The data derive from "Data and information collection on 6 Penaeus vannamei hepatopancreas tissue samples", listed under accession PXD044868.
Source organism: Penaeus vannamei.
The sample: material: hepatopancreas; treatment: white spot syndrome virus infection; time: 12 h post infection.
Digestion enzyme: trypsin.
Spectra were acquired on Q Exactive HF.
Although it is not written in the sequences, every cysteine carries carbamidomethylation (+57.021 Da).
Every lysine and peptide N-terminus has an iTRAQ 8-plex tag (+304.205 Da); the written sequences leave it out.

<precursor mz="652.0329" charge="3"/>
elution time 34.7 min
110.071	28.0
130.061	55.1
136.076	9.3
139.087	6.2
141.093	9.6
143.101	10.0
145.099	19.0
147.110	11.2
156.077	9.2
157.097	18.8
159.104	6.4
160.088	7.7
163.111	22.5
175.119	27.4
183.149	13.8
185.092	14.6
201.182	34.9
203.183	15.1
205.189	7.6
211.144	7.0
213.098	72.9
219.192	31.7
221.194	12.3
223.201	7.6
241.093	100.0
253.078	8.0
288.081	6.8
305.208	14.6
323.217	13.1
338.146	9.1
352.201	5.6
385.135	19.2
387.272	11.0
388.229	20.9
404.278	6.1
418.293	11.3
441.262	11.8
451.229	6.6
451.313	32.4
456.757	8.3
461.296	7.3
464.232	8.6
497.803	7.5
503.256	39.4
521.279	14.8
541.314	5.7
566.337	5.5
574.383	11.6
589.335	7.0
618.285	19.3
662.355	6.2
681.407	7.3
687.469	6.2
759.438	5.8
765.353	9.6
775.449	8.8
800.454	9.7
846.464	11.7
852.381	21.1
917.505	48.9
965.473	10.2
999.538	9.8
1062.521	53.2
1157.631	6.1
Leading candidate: EEVLHELPHDK - strong
Theoretical neutral mass: 1953.0781 Da
Error: -0.6 ppm
Matched intensity: 12%
Source protein: Laminin subunit alpha (C7M84_002668, A0A423TQC0)
Position in protein: 1139-1149
Taxon: Penaeus vannamei
Specificity: one end was not made by the enzyme
Order not shown by the fragments: E1-V3
Assignments: 110.071 = imm(H) | 305.208 = intact tag | 352.201 = y3^2 | 451.313 = y1 | 456.757 = b5^2 | 521.279 = b6^2 | 566.337 = y2 | 662.355 = b3 | 775.449 = b4 | 800.454 = y4